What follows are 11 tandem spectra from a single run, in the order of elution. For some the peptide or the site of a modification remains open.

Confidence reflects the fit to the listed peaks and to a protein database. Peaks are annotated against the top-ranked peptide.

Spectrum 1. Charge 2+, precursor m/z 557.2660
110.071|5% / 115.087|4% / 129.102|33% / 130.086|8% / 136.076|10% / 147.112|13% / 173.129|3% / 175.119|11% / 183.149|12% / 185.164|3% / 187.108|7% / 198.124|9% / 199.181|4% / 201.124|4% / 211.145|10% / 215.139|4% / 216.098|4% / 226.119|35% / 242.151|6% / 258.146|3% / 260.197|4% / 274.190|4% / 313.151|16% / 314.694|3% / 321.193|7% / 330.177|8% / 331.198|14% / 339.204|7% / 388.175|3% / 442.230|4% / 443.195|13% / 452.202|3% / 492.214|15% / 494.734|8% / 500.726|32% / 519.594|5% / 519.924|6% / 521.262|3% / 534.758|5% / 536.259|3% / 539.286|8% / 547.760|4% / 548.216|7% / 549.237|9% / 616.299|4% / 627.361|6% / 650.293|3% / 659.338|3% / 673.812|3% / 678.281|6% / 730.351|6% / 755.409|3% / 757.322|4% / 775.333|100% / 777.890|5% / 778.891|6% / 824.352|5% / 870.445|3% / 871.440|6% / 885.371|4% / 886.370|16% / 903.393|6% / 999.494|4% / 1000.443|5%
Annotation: y1 (147.112), y3 (331.198), y4 (492.214), y5 (549.237), y6 (678.281), y7 (775.333), y7^2 (388.175), y8 (903.393), y8^2 (452.202), y9 (1000.443), y9^2 (500.726), b2 (211.145), b3 (339.204), y1-18 (129.102), y1-17 (130.086), y7-18 (757.322), y8-18 (885.371), y8-17 (886.370), y8-18^2 (443.195), b3-18 (321.193), a2 (183.149), int(PQ-28) (198.124), int(PQ) (226.119)
Proposed peptide: LPQPEGC[+58.0055]PSK
P(correct): 90%

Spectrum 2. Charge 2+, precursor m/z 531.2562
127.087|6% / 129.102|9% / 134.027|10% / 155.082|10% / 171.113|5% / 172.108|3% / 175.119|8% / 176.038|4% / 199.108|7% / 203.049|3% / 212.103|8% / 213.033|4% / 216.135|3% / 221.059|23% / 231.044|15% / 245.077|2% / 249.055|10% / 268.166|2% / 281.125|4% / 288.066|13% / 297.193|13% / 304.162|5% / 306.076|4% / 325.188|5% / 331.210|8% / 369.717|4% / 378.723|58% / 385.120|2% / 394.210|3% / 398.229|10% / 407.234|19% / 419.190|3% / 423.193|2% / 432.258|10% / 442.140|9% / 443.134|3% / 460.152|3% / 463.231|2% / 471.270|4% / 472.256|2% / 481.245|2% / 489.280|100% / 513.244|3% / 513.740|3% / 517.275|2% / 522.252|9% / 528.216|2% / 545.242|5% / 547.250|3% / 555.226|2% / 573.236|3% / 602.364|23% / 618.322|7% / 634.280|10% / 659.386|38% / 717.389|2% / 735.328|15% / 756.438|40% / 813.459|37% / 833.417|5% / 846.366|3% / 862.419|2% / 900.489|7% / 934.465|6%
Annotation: y1 (175.119), y3 (331.210), y4 (432.258), y5 (489.280), y6 (602.364), y7 (659.386), y8 (756.438), y8^2 (378.723), y9 (813.459), y9^2 (407.234), y10 (900.489), b2 (249.055), b3 (306.076), b5 (460.152), b6 (573.236), y5-18 (471.270), y5-17 (472.256), y8-18^2 (369.717), y9-18^2 (398.229), b2-18 (231.044), b3-18 (288.066), b4-18 (385.120), b5-18 (442.140), b6-18 (555.226), a1 (134.027), a2 (221.059), a6 (545.242), precursor-18^2 (522.252), int(GP-28) (127.087), int(GP) (155.082), int(GL) (171.113), int(GPG) (212.103), int(PGL) (268.166), int(GPGL) (325.188)
Proposed peptide: C[+58.0055]SGPGLGTGVR
P(correct): 90%

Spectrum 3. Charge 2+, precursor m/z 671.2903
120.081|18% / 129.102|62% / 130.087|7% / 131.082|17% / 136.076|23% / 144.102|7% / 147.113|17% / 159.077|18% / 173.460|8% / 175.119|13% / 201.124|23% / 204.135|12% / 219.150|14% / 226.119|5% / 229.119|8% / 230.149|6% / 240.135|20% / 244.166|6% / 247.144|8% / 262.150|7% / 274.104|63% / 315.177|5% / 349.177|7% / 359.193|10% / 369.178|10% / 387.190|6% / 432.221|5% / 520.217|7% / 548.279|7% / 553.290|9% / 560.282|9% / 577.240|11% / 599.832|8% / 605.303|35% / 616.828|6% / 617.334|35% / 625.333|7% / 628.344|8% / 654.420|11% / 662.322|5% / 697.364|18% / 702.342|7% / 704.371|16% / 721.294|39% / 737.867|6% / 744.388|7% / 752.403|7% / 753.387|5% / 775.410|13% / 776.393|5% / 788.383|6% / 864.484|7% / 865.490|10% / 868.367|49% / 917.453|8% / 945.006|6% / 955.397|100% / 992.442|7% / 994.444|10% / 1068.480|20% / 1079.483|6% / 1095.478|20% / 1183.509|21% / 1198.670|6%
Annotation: y1 (175.119), y3 (432.221), y4 (560.282), y5 (721.294), y6 (868.367), y7 (955.397), y8 (1068.480), y9 (1183.509), b2 (159.077), b3 (274.104), b4 (387.190), b4-18 (369.178), a2 (131.082), a4 (359.193), int(LS) (201.124), int(DL) (229.119), imm. F (120.081)
Proposed peptide: SADLSFC[+58.0055]QQER
P(correct): 90%

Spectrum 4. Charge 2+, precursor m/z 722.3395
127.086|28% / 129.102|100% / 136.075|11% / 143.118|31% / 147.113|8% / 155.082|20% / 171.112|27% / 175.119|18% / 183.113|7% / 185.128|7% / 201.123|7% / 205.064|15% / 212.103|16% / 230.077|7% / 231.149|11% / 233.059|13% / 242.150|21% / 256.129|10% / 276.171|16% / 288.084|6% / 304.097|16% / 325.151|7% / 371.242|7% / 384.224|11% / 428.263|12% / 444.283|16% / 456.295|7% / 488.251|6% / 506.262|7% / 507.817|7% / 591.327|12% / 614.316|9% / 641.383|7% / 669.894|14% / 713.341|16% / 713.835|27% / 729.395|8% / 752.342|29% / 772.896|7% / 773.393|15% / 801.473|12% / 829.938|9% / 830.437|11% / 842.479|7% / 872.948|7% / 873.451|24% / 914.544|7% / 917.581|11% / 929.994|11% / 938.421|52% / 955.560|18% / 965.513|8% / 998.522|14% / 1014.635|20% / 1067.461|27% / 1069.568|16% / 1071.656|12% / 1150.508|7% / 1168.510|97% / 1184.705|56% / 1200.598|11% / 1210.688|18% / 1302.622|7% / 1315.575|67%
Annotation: y1 (175.119), y3 (371.242), y4 (428.263), y5 (591.327), y6 (752.342), y7 (938.421), y8 (1067.461), y9 (1168.510), y10 (1315.575), b2 (276.171), b4 (506.262), y9-18 (1150.508), b4-18 (488.251), precursor-18^2 (713.341), precursor-17^2 (713.835), imm. Y (136.075)
Proposed peptide: KFTEWC[+58.0055]YGPVR
P(correct): 90%

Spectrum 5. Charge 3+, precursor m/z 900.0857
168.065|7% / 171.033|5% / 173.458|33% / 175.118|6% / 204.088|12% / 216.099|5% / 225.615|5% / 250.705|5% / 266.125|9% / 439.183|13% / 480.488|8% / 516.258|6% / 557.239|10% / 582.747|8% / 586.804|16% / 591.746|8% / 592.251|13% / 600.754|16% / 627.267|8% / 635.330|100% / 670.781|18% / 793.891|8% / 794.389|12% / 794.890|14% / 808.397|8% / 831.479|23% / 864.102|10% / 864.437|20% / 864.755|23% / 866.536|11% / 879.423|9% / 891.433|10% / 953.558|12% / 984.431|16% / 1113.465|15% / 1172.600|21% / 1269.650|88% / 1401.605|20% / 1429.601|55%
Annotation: y7 (831.479), y10 (1172.600), y10^2 (586.804), y11 (1269.650), y11^2 (635.330), b10 (984.431), b11 (1113.465), b11^2 (557.239), b12^2 (600.754), b15 (1429.601), b12-18^2 (591.746), b13-18^2 (627.267), b14-18^2 (670.781), a3 (216.099), a15 (1401.605), int(PPED) (439.183)
Proposed peptide: AGDGRPC[+58.0055]PTAESASAPPEDPNVNFLK
P(correct): 60%

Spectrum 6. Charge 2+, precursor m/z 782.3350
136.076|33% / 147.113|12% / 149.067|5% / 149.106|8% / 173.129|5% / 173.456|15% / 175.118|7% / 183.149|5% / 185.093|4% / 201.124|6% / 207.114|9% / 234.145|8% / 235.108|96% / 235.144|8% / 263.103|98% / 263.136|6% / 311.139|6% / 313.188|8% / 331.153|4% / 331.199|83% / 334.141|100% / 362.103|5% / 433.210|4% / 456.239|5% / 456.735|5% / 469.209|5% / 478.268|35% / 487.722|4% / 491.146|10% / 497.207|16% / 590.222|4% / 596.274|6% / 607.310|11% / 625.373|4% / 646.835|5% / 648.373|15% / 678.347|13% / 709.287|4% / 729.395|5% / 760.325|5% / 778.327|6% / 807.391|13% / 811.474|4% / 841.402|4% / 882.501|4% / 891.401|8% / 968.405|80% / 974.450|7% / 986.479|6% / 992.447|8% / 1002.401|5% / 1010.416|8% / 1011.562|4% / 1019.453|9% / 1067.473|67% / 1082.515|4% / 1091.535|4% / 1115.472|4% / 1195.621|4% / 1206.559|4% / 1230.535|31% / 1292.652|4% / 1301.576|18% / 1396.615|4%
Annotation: y1 (147.113), y2 (234.145), y3 (331.199), y4 (478.268), y5 (607.310), y6 (678.347), y7 (807.391), y8 (968.405), y9 (1067.473), y10 (1230.535), y11 (1301.576), b2 (263.103), b3 (334.141), b4 (497.207), b5 (596.274), y3-18 (313.188), a2 (235.108), a4 (469.209), int(PS) (185.093), int(YV-28) (235.144), int(YV) (263.136), int(C[+58.0055]EA) (362.103), int(C[+58.0055]EAE) (491.146), imm. Y (136.076)
Proposed peptide: DFAYVC[+58.0055]EAEFPSK
P(correct): 90%

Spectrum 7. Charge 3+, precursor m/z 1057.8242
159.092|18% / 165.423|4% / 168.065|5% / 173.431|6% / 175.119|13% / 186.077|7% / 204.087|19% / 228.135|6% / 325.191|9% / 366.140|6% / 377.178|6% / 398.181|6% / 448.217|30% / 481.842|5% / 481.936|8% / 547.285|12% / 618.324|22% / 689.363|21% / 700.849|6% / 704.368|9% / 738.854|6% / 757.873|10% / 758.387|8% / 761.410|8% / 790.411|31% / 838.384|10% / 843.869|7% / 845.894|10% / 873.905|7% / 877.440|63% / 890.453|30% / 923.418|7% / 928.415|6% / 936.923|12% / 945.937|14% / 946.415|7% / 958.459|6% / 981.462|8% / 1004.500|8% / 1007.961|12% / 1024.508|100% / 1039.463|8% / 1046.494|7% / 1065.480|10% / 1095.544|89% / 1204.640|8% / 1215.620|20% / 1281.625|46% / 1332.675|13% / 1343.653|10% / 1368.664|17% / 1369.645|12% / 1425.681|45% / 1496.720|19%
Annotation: y1 (175.119), y3 (377.178), y4 (448.217), y5 (547.285), y6 (618.324), y7 (689.363), y8 (790.411), y9 (877.440), y10 (1024.508), y11 (1095.544), y12 (1281.625), y13 (1368.664), y14 (1425.681), y15 (1496.720), b3 (398.181), b6 (761.410), b7 (890.453), b10 (1215.620), b12^2 (700.849), b13^2 (757.873), b14^2 (838.384), b15^2 (873.905), b17^2 (945.937), b17-18^2 (936.923), b19-18^2 (1065.480), int(NL) (228.135), int(PNL) (325.191), int(PNLIHE) (704.368), imm. W (159.092), b13^2 13C (758.387), y13 13C (1369.645)
Proposed peptide: WPNLIHEPLDQGNC[+58.0055]AGSWAFSTAAVASDR
P(correct): 90%

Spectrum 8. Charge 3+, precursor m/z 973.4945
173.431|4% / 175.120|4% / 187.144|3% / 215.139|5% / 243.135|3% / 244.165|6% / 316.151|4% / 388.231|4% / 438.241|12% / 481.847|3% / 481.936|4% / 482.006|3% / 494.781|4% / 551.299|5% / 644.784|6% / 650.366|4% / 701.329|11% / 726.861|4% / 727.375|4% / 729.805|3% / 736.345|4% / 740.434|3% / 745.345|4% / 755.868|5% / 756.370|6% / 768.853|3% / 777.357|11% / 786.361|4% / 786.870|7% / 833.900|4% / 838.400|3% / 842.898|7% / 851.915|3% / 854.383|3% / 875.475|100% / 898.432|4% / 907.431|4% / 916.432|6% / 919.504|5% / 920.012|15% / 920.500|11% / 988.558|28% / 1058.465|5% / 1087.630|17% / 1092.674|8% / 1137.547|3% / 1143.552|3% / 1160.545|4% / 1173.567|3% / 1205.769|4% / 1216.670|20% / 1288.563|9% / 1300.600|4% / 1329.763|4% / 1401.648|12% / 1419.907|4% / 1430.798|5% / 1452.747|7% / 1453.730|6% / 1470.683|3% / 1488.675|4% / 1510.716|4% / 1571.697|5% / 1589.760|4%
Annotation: y1 (175.120), y3 (388.231), y4 (551.299), y5 (650.366), y7 (875.475), y7^2 (438.241), y8 (988.558), y8^2 (494.781), y9 (1087.630), y10 (1216.670), y11 (1329.763), y12 (1430.798), b8 (854.383), b10 (1058.465), b12 (1288.563), b12^2 (644.784), b13 (1401.648), b13^2 (701.329), b14 (1488.675), b16^2 (851.915), b17^2 (916.432), b14-18 (1470.683), b15-18^2 (786.361), b16-18^2 (842.898), b17-18^2 (907.431), int(TL-28) (187.144), int(TL) (215.139), int(EL) (243.135), b15-18^2 13C (786.870)
Proposed peptide: TC[+58.0055]QALAAHGFTELSTLEVLPQVYNVR
P(correct): 90%

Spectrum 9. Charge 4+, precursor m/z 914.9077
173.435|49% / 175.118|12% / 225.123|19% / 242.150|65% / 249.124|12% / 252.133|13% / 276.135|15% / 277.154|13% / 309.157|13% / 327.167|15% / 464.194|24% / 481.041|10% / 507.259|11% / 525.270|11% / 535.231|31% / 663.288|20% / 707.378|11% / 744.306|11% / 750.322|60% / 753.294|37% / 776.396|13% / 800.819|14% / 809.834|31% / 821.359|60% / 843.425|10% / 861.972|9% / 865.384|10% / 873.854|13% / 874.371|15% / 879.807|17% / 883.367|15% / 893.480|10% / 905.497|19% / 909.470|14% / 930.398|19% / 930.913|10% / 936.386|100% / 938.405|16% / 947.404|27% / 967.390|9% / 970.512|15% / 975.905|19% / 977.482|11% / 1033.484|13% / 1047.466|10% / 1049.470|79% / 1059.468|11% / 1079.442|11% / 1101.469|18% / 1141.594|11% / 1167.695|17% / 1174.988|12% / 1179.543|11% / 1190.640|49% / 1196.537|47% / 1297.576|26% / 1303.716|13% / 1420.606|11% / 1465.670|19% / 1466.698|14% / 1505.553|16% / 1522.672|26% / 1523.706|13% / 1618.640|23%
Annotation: y1 (175.118), y3 (464.194), y4 (535.231), y5 (663.288), y6 (750.322), y7 (821.359), y8 (936.386), y9 (1049.470), y10 (1196.537), y11 (1297.576), y13 (1465.670), y14 (1522.672), b2 (242.150), b10 (1101.469), b15^2 (873.854), b16^2 (930.398), b2-17 (225.123), b18-17^2 (1059.468), int(TF) (249.124), int(FQ) (276.135), int(QPT-18) (309.157), int(QPT) (327.167), b16^2 13C (930.913)
Proposed peptide: LQPTGSQC[+58.0055]VEHEC[+58.0055]FALFQGPATFLDASQAC[+58.0055]QR
P(correct): 90%

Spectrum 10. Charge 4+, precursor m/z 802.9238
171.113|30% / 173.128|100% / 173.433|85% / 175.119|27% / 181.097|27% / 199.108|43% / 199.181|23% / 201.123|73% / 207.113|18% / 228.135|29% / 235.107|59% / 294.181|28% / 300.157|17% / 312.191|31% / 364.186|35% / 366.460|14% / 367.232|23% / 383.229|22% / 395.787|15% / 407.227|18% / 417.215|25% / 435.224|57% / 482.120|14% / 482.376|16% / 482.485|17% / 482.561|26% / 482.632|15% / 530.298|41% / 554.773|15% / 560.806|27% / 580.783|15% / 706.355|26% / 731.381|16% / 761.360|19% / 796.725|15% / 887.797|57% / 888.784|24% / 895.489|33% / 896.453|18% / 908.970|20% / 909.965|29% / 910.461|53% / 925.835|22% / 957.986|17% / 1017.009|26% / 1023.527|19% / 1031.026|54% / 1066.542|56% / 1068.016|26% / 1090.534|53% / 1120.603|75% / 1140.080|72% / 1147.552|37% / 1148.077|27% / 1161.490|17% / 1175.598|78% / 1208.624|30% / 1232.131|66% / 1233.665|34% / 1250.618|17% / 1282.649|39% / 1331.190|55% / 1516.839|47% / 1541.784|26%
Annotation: y1 (175.119), y7 (910.461), y9 (1120.603), y9^2 (560.806), y13 (1516.839), y17^2 (1031.026), y18^2 (1066.542), y19^2 (1140.080), y20^2 (1175.598), y21^2 (1232.131), y22^2 (1282.649), y23^2 (1331.190), y23^3 (887.797), b2 (201.123), b3 (364.186), b4 (435.224), b4-18 (417.215), b5-18 (530.298), a2 (173.128), a4 (407.227), int(PT-28) (171.113), int(PT-18) (181.097), int(PT) (199.108), int(YA-28) (207.113), int(YA) (235.107), int(LPT-18) (294.181), int(LPT) (312.191), int(ALPT) (383.229)
Proposed peptide: TVYALPTIAFAFVC[+58.0055]HPSVLPIYSELKDR
P(correct): 90%

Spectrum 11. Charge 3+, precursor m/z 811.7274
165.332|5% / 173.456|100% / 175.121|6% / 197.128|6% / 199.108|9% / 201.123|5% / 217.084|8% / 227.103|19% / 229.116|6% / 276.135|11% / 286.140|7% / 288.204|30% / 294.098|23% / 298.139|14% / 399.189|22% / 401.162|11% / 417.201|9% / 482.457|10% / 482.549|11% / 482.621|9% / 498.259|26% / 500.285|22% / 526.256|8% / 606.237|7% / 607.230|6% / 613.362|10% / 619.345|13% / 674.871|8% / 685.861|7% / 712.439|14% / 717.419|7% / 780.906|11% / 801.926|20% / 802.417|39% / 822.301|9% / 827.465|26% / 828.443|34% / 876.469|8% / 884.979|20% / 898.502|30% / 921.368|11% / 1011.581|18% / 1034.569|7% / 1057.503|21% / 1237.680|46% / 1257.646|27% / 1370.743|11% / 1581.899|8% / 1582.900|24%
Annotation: y1 (175.121), y2 (288.204), y4 (500.285), y5 (613.362), y6 (712.439), y7 (827.465), y8 (898.502), y9 (1011.581), y11 (1237.680), y11^2 (619.345), b2 (217.084), b7 (822.301), b8 (921.368), y12-17^2 (674.871), int(ADV) (286.140), int(PELAD) (526.256)
Proposed peptide: ESEAC[+58.0055]MLVFQPELADVLPDLR
P(correct): 90%

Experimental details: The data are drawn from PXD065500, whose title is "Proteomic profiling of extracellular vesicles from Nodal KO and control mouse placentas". Species sampled: Mus musculus. Sample conditions: material: placental extracellular vesicles; time: embryonic day 10.5; extract: size exclusion chromatography EVs, gel band. Protein digestion was performed with trypsin. Instrument: Orbitrap Fusion.